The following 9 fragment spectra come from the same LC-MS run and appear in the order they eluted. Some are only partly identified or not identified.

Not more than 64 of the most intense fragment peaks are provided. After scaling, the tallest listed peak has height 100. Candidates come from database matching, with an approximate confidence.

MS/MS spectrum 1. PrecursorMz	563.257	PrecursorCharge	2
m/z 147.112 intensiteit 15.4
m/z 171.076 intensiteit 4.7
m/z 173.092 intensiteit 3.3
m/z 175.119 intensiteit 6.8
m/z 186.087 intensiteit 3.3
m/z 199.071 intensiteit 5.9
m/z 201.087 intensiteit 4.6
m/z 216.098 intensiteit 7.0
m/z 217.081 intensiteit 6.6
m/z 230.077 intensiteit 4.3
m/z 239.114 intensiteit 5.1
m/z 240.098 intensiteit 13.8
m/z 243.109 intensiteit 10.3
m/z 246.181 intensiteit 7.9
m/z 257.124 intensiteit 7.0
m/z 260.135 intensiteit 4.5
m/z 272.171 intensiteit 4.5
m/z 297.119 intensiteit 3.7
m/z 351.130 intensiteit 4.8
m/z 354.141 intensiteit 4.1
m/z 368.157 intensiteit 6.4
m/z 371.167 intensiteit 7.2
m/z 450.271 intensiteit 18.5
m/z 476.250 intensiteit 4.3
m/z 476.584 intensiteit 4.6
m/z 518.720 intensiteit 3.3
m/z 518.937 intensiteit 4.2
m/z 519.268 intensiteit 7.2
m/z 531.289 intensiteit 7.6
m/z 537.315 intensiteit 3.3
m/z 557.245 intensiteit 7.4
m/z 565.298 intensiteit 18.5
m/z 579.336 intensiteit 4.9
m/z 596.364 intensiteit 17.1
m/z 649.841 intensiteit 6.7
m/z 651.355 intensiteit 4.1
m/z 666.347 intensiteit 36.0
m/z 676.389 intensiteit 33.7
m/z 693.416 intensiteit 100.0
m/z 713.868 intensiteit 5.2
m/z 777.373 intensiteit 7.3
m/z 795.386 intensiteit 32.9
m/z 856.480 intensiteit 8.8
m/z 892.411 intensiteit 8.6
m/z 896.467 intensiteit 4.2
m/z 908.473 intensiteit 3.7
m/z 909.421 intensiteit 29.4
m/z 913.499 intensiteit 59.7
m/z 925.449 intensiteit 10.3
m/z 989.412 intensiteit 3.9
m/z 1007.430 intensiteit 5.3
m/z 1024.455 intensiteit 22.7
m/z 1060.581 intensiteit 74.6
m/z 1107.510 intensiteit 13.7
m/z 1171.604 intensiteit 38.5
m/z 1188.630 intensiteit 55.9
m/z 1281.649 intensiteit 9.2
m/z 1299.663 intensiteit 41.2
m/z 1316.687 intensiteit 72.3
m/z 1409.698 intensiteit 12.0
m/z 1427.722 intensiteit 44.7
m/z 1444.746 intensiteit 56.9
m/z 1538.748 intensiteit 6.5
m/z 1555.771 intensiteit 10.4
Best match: TN(deam)NETDGFVK
Probability correct: 0.98
Residues the ladder does not order: G7-F8
Peak annotations: y1 147.112, y2 246.181, y4 450.271, y5 565.298, y6 666.347, y7 795.386, y8 909.421, y9 1024.455, b2 217.081, y7-H2O 777.373, y8-NH3 892.411, y9-NH3 1007.430, b2-H2O 199.071

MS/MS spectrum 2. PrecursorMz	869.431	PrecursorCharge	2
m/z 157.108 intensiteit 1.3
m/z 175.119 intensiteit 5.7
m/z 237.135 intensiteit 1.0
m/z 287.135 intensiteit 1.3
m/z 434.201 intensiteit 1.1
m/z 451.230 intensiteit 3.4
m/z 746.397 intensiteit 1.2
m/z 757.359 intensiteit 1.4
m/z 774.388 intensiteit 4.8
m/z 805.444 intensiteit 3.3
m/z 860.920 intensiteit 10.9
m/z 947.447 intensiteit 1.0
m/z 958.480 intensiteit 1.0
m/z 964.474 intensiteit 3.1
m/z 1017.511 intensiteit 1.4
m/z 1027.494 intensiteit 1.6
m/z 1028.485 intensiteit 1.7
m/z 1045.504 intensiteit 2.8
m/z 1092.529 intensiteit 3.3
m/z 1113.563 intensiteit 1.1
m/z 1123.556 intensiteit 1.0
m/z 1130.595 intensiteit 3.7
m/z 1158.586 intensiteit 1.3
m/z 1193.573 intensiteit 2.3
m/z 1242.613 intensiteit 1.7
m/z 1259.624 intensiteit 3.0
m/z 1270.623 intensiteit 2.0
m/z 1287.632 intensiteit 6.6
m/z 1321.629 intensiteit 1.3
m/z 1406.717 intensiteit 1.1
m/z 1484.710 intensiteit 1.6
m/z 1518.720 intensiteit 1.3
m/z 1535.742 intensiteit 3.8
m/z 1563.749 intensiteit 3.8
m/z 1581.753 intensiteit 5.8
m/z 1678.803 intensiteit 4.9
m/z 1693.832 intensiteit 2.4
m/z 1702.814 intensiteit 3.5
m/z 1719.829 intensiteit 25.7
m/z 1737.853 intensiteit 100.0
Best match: RPYQTGAPSSIEFER
Probability correct: 0.75
Other candidates: something else [0.25]
Peak annotations: y1 175.119, y3 451.230, y8 964.474, y10 1092.529, y11 1193.573, y12 1321.629, y13 1484.710, y14 1581.753, b7 774.388, b9 958.480, b10 1045.504, b11 1158.586, b12 1287.632, b14 1563.749, y1-H2O 157.108, y2-NH3 287.135, y3-NH3 434.201, y8-NH3 947.447, b2-NH3 237.135, b7-NH3 757.359, b10-H2O 1027.494, b10-NH3 1028.485, a7 746.397, a10 1017.511, a11 1130.595, a14 1535.742, precursor-NH3++ 860.920, precursor 1737.853

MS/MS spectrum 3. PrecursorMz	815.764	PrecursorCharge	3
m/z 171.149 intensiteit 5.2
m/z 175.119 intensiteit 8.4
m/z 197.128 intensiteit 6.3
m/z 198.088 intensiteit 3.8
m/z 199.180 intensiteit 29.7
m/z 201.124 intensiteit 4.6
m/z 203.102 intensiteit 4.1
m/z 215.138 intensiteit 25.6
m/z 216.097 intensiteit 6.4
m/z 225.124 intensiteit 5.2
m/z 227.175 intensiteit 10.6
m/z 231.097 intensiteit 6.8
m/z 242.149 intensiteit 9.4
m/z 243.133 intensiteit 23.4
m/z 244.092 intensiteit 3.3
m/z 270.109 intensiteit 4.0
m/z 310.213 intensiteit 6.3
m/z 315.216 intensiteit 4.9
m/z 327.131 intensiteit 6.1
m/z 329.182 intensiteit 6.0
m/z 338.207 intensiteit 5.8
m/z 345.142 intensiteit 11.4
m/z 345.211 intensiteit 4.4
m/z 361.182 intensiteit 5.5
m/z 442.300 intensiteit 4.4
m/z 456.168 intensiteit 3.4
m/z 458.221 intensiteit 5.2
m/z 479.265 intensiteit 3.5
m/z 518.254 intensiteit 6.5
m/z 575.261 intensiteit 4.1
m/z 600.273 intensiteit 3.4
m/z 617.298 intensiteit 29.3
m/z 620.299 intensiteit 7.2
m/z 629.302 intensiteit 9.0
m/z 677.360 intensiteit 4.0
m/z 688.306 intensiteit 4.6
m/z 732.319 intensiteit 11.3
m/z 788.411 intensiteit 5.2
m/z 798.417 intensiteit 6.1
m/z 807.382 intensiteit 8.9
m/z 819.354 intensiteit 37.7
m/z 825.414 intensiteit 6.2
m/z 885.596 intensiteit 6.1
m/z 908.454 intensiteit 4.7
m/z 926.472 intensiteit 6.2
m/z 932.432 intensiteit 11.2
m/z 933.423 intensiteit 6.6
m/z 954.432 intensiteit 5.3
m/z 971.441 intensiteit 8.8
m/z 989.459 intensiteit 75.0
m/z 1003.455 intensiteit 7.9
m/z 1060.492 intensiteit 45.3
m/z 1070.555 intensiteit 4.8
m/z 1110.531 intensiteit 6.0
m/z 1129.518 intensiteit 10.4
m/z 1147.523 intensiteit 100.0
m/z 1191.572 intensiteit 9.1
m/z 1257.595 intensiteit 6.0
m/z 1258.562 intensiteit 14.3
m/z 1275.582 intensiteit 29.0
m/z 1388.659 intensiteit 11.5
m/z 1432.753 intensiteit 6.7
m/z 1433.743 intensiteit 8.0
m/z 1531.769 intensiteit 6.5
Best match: IITETQDIVLQHQTH(cam)INEQK
Probability correct: 0.40
Other candidates: something else [0.60]
Peak annotations: y4 518.254, y6 825.414, y7 926.472, y9 1191.572, y11 1432.753, y12 1531.769, b2 227.175, y7-H2O 908.454, b3-H2O 310.213, a2 199.180

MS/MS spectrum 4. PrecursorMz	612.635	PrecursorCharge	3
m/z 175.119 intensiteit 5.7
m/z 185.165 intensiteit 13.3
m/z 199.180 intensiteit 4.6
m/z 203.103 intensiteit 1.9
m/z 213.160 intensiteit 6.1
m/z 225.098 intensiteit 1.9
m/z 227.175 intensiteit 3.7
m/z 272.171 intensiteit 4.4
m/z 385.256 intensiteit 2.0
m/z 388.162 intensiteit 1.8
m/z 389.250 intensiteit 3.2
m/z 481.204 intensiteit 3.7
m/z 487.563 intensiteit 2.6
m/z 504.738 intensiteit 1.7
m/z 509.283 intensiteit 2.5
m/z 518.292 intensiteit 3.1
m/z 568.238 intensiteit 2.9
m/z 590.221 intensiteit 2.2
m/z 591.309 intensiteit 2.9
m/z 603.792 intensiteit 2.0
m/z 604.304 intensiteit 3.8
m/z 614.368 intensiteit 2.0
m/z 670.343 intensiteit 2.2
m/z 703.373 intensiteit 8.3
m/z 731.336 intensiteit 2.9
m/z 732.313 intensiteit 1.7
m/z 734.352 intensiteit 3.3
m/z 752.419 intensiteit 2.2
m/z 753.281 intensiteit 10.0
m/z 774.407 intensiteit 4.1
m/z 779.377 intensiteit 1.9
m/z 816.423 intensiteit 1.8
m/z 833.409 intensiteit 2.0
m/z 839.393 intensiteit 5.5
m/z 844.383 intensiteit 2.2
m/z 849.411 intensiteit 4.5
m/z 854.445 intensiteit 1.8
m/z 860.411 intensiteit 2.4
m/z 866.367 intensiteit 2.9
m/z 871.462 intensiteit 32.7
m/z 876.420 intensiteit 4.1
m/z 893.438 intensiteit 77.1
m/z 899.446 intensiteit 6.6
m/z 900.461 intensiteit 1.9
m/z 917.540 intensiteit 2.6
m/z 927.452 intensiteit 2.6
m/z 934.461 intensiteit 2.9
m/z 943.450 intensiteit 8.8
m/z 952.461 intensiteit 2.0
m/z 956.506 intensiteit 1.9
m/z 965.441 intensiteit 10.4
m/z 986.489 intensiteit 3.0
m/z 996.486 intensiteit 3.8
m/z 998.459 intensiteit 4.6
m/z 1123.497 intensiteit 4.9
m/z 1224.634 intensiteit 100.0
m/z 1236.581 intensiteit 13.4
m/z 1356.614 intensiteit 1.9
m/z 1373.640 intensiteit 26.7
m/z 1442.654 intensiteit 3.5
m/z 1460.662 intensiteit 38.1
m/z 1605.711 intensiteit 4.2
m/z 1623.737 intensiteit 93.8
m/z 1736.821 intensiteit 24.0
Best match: VLYSHLDDPAGQEITR and a sodium ion in place of a proton (+21.982 Da), position not fixed by the fragments
Probability correct: 0.90
Peak annotations: y1 175.119, y3 389.250, y4 518.292, y6 703.373, y7 774.407, y8 871.462, y9++ 504.738, y10 1123.497, y11 1236.581, y12 1373.640, y13 1460.662, y13+++ 487.563, y14 1623.737, y15 1736.821, b2 213.160, b8 965.441, y12-NH3 1356.614, y13-H2O 1442.654, y14-H2O 1605.711, a2 185.165, int. SH 225.098, int. YSH 388.162

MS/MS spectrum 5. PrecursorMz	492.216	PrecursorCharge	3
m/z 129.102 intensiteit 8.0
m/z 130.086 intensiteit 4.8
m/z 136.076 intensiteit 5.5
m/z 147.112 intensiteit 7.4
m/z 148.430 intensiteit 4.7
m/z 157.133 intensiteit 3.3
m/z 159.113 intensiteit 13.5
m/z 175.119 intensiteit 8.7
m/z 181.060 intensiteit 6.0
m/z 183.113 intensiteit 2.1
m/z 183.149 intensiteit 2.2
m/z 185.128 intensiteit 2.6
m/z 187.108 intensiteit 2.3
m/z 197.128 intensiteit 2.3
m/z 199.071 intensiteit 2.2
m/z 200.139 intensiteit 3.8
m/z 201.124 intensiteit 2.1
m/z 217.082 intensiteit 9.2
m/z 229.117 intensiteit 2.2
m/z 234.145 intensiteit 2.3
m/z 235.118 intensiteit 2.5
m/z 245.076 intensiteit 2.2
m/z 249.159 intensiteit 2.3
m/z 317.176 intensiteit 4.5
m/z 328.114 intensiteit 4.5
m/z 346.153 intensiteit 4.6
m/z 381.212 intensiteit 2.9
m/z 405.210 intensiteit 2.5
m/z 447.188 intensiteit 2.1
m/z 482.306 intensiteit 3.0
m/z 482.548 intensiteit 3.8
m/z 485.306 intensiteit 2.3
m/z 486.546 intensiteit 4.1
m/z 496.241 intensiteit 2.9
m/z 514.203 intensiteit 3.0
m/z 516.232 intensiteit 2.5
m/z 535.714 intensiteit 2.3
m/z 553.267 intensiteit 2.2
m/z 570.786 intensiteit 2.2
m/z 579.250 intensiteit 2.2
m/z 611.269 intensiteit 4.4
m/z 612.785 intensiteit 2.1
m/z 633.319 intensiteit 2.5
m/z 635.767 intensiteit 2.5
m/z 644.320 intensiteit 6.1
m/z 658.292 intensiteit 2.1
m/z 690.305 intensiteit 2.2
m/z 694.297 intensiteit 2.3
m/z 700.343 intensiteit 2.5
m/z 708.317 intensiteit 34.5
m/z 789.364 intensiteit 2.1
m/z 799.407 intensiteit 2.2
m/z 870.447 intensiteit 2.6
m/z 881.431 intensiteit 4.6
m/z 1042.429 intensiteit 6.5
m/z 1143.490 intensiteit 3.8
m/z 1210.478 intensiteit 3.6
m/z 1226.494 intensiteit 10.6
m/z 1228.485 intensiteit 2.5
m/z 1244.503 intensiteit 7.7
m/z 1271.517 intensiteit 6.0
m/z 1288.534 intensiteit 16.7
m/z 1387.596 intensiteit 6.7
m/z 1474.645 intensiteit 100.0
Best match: unassigned

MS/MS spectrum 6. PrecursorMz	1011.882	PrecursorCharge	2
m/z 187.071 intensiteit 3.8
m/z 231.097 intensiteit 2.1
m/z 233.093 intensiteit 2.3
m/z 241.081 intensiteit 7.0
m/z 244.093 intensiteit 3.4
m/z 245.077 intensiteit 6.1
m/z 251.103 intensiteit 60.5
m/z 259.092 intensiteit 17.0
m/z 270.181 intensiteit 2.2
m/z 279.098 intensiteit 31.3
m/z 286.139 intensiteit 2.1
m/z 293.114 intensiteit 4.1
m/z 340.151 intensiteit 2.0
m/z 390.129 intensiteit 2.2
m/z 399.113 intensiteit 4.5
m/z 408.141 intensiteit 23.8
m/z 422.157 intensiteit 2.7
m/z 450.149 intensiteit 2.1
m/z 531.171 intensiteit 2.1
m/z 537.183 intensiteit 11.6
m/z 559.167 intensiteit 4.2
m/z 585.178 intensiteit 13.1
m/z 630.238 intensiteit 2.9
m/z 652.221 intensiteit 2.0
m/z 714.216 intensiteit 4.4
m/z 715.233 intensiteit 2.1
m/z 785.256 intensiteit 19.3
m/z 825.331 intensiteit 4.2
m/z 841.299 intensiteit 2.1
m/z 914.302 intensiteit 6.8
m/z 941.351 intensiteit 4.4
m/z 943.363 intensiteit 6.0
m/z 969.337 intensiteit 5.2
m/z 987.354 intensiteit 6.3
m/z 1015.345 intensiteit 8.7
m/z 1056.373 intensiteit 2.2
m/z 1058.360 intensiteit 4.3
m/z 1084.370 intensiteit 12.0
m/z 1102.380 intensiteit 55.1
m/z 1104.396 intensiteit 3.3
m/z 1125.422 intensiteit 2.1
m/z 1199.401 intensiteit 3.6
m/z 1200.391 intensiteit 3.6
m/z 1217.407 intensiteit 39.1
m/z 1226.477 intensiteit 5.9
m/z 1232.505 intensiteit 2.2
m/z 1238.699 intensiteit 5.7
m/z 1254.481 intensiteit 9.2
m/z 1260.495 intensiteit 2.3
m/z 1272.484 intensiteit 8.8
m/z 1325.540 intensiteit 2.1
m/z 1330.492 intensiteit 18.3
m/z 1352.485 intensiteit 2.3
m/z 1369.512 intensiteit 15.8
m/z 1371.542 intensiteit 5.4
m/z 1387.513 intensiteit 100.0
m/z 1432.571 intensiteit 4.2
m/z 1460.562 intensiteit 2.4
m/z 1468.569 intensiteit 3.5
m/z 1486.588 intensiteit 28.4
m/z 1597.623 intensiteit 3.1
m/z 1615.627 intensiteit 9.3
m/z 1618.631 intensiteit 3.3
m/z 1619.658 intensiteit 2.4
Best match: DYEEVGLDSTEAEGEGGED + a sodium ion in place of a proton (+21.982 Da) (site open)
Probability correct: 0.90
Peak annotations: y6 585.178, y7 714.216, y8 785.256, y9 914.302, y10 1015.345, y11 1102.380, y12 1217.407, y13 1330.492, y14 1387.513, y15 1486.588, y16 1615.627, b2 279.098, b3 408.141, b4 537.183, y2-H2O 245.077, y11-H2O 1084.370, y12-H2O 1199.401, y14-H2O 1369.512, y15-H2O 1468.569, y16-H2O 1597.623, b3-H2O 390.129, a2 251.103, int. EG 187.071, int. TE 231.097, int. EE-H2O 241.081, int. GGE 244.093, int. EE 259.092, int. VGL 270.181, int. EVG 286.139, int. YE 293.114, int. YEE 422.157

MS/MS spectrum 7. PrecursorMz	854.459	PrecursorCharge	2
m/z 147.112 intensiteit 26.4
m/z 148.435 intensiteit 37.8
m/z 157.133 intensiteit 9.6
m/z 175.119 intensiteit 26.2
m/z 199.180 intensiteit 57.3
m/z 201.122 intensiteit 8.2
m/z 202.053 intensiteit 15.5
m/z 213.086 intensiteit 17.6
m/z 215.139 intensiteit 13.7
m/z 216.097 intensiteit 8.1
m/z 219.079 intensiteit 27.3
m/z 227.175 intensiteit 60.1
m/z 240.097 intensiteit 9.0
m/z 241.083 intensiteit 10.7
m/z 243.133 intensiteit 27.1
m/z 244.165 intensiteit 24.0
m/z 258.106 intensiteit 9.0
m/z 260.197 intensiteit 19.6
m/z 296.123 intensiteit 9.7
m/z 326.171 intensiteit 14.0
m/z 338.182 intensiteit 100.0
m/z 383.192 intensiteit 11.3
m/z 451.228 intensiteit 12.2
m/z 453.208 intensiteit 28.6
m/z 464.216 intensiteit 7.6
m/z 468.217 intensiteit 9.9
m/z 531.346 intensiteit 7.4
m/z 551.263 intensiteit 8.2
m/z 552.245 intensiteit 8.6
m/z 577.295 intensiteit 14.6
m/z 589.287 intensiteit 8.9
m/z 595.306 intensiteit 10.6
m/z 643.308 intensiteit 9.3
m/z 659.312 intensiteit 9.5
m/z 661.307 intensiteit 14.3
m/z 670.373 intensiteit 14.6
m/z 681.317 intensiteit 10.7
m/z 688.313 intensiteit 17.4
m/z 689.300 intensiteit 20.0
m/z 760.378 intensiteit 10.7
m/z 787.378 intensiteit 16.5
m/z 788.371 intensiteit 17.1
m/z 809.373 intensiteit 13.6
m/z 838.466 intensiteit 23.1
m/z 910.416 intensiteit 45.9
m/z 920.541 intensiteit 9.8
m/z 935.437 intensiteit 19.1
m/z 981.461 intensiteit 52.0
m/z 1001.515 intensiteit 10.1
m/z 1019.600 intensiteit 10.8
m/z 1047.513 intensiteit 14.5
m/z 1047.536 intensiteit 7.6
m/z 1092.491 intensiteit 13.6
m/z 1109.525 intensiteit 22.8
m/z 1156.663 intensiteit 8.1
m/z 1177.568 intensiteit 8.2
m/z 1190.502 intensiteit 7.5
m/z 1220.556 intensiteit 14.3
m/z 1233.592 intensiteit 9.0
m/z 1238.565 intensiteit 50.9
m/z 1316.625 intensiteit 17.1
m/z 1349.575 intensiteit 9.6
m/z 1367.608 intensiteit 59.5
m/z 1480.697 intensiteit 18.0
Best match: ALN(deam)DHHVFLEGTILK
Probability correct: 0.75
Other candidates: ALN(deam)DHHVFLEGTLLK [0.20]
Leucine and isoleucine cannot be told apart here.
Peak annotations (top candidate): y1 147.112, y2 260.197, y5 531.346, y8 920.541, y9 1019.600, y10 1156.663, b5 552.245, b6 689.300, b7 788.371, b8 935.437, b8++ 468.217, b10 1177.568, b10++ 589.287, b12-H2O++ 659.312, a2 157.133, a6 661.307, a7 760.378

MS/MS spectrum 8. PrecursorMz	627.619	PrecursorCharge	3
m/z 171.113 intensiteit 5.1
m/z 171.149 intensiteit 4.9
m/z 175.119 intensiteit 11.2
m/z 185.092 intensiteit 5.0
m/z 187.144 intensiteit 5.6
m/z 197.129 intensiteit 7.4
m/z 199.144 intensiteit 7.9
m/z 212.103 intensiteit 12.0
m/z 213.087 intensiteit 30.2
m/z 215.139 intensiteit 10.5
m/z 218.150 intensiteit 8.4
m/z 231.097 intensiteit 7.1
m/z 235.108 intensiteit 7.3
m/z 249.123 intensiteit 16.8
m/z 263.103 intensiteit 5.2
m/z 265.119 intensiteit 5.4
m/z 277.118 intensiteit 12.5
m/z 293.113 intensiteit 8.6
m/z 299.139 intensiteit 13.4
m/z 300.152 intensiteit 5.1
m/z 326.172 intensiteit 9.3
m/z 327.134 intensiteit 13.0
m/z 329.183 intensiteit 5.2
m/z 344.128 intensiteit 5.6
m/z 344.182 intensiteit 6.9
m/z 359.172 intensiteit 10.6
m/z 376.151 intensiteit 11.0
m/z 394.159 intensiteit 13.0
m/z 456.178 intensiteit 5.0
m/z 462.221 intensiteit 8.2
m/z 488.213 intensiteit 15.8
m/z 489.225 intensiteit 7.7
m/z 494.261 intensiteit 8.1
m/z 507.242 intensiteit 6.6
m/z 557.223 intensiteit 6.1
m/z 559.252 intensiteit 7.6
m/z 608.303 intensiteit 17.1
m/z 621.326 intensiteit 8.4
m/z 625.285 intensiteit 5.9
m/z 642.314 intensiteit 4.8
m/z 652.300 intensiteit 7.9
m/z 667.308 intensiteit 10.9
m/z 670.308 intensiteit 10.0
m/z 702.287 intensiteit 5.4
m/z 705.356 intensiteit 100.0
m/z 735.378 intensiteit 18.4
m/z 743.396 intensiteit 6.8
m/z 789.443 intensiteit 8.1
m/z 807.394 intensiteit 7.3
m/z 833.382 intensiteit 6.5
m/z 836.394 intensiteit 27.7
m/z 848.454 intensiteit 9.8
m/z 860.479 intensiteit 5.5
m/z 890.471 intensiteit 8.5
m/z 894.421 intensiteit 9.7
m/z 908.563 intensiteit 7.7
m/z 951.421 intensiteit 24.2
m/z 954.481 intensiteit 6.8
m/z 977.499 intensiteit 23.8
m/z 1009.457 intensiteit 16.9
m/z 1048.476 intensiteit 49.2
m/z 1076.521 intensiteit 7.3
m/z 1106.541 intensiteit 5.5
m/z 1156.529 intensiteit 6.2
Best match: LSE(me)YYYPDMPNFEAK
Probability correct: 0.50
Other candidates: something else [0.50]
Peak annotations: y2 218.150, y4 494.261, y5 608.303, y6 705.356, y7 836.394, y8 951.421, y9 1048.476, b3 344.182, b4 507.242, b5 670.308, y3-H2O 329.183, b3-H2O 326.172, b5-H2O 652.300, a5 642.314, int. PDM 344.128, int. PNF 359.172, int. YPD 376.151, int. SE(me)Y 394.159, int. PNFE 488.213, int. SE(me)YY 557.223, int. PNFEA 559.252, int. PDMPNF 702.287

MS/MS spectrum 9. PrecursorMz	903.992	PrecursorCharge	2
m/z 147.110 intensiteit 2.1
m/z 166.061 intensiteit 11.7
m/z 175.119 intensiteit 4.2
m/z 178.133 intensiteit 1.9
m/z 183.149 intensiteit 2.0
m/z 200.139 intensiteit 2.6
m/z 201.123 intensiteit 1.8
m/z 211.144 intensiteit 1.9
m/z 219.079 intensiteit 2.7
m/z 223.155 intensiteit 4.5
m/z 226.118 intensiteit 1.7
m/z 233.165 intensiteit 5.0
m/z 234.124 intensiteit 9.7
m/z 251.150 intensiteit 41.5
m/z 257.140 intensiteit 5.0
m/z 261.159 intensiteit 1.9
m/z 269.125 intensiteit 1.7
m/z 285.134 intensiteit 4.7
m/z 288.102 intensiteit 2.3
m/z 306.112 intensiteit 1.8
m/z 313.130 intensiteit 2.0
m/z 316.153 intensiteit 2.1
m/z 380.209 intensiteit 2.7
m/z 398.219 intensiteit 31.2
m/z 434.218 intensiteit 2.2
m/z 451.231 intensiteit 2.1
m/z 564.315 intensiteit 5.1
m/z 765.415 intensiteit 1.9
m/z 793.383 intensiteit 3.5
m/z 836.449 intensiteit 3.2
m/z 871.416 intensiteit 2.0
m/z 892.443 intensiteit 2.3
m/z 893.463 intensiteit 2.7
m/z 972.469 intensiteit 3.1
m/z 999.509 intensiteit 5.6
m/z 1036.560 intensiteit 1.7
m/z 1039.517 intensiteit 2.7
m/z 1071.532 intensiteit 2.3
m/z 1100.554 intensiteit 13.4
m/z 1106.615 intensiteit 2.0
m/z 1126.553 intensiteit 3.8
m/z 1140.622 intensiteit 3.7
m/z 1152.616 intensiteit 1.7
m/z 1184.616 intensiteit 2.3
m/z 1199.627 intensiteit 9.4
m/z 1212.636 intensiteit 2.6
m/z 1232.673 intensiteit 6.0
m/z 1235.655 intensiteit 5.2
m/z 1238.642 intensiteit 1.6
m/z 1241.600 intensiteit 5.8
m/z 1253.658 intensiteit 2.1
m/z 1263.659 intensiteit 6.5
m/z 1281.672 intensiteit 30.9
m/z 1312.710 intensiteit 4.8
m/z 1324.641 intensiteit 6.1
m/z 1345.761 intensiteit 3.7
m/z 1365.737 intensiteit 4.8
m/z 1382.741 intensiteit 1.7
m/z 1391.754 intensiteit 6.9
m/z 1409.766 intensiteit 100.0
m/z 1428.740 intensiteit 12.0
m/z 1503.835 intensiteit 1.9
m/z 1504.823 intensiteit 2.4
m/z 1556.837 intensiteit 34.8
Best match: IHFPLVTYAPVISAEK + a sodium ion in place of a proton (+21.982 Da) (site open)
Probability correct: 0.90
Peak annotations: y1 147.110, y7 765.415, y8 836.449, y9 999.509, y10 1100.554, y11 1199.627, y12 1312.710, y13 1409.766, y14 1556.837, b2 251.150, b3 398.219, y13-H2O 1391.754, b3-H2O 380.209, a2 223.155, int. PL-CO 183.149, int. VT 201.123, int. PL 211.144, int. HF-CO 257.140, int. HF 285.134

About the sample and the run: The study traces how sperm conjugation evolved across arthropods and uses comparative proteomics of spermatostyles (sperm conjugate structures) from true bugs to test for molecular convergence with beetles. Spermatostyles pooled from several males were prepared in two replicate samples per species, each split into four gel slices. Recorded for this sample: organism: Cuerna striata; material: spermatostyles (pooled from several males); extract: SDS-PAGE gel slice, in-gel tryptic digest; fraction: gel slice 2. The proteins underwent trypsin digestion. The mass spectrometer used for acquisition was Orbitrap Fusion Lumos.